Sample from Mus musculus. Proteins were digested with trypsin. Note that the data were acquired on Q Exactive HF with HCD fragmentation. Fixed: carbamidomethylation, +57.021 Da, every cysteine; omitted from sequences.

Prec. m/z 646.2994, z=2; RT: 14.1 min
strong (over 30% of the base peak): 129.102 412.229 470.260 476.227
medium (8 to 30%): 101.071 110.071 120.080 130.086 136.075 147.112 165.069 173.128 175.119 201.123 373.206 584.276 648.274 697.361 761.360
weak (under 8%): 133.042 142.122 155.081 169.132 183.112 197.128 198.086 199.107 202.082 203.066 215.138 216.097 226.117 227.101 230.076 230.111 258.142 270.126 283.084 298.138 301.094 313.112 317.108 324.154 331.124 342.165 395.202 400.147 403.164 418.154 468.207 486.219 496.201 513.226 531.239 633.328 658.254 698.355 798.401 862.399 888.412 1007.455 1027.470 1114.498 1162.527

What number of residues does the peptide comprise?
12 residues.

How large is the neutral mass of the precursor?
1290.584 Da, which is the difference m/z − 1.00728 multiplied by 2.

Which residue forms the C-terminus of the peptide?
R = arginine.

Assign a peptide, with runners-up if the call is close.
LSDNTLGDPGM[Oxidation]R
Probability: 90%
Not ruled out: LSDNTLGDP[Oxidation]GMR (prob. 10%)

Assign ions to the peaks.
a2 = 173.128; y1 = 175.119; b2-H2O = 183.112; b2 = 201.123; b3-H2O = 298.138; int DNT-H2O = 313.112; int SDN = 317.108; int DNT = 331.124; y4-CH4SO = 412.229; int SDNT = 418.154; y4 = 476.227; b5-H2O = 513.226; b5 = 531.239; y6-CH4SO = 584.276; y6 = 648.274; y7-CH4SO = 697.361; y7 = 761.360; y8 = 862.399; y10-CH4SO = 1027.470

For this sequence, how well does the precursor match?
Theoretical m/z = 646.3010, thus error = -2.5 ppm.

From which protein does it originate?
NACHT, LRR and PYD domains-containing protein 3 (Nlrp3, Q8R4B8), residues 745 to 756.

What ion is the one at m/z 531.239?
At m/z 531.239: b5, corresponding to the first 5 residues (LSDNT), charge 1+.

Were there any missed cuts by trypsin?
No, none.